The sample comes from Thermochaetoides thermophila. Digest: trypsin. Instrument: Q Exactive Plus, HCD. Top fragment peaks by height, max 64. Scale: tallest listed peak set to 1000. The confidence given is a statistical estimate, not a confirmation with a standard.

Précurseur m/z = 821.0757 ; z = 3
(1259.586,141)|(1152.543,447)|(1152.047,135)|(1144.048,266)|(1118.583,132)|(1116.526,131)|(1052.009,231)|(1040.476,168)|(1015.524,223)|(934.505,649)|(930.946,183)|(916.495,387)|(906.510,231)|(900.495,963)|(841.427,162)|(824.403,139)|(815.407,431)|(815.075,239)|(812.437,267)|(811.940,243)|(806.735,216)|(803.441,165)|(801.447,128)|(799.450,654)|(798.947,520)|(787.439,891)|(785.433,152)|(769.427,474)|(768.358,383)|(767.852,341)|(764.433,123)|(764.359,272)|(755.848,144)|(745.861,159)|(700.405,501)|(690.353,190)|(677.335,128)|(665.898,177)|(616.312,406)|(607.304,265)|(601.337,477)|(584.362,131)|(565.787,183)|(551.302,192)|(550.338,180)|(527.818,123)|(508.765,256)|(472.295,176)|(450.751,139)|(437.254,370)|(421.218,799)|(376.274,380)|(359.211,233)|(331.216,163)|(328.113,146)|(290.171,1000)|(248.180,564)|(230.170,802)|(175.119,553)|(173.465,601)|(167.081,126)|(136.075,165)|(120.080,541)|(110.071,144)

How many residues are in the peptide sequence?
It has 19 residues.

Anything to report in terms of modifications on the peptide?
Yes, this peptide carries a TMT 6/10/11-plex tag on the N-terminus.

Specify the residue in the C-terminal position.
Arginine (R)

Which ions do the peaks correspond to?
175.119 y1
331.216 y2
290.171 y4 2+
841.427 y6
421.218 y6 2+
764.359 y13 2+
930.946 y16 2+
1052.009 y18 2+
359.211 b1
472.295 b2
601.337 b3
700.405 b4
787.439 b5
934.505 b6
1118.583 b8
1144.048 b18 2+
677.335 y5-NH3
824.403 y6-NH3
1040.476 y8-NH3
755.848 y13-NH3 2+
769.427 b5-H2O
916.495 b6-H2O
906.510 a6
815.075 p-H2O 3+
815.407 p-NH3 3+
120.080 immonium F
230.170 tag ion

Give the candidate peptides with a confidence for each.
(+229.16)-EIEVSFPSASQTDFDFTRR (99%)

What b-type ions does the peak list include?
b1, b2, b3, b4, b5, b6, b8 and b18.